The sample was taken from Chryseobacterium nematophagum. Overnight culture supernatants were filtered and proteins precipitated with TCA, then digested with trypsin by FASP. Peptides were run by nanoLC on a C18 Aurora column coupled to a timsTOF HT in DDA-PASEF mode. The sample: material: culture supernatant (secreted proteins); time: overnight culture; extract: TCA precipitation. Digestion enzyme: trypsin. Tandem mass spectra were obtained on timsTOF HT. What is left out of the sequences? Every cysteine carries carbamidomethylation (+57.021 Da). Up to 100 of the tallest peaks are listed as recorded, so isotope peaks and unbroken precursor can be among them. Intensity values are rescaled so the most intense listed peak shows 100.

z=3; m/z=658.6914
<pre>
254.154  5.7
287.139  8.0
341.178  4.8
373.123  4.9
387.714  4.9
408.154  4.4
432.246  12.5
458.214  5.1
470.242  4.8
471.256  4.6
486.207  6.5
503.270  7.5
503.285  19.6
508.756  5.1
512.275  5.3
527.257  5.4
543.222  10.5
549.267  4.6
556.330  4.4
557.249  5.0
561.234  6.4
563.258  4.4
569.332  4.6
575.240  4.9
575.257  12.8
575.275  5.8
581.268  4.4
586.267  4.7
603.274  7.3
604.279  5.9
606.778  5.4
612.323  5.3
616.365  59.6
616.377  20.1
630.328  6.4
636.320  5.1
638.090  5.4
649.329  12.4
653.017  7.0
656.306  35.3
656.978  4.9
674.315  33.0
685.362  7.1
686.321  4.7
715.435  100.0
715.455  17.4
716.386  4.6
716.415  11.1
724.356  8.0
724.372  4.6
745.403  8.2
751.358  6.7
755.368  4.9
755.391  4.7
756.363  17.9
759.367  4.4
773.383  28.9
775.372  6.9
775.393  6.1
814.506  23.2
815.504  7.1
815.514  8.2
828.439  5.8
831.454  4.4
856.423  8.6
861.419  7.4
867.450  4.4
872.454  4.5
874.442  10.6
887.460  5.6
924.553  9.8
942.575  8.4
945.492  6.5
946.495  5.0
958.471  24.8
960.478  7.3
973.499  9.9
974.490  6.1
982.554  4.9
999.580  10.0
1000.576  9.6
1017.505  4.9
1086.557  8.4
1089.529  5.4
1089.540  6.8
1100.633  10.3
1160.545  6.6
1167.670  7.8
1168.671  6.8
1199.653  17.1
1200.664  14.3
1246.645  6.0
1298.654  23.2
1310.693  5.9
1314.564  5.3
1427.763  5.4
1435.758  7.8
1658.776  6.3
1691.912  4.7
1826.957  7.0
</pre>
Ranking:
  VACETLVTTGQVVLAGEVK [0.99]
Molecular formula: C85H148N22O29S
Theoretical neutral mass: 1973.0503 Da
Share of listed intensity explained: 44%
Species: Chryseobacterium nematophagum
Stretches of unproven order: V1-T5, G16-K19
Interpreted peaks: y4 = 432.25, y5 = 503.29, b5-18 = 543.22, b5 = 561.23, y6 = 616.37, precursor-17(3+) = 653.02, b6-18 = 656.31, b6 = 674.32, y7 = 715.44, b7-18 = 755.37, b7 = 773.38, y8 = 814.51, y8 iso1 = 815.50, y8 iso1 = 815.51, b8-18 = 856.42, b8 = 874.44, y9-18 = 924.55, y9 = 942.58, y10-17 = 982.55, y10 = 999.58, y10 iso1 = 1000.58, y11 = 1100.63, b11 = 1160.55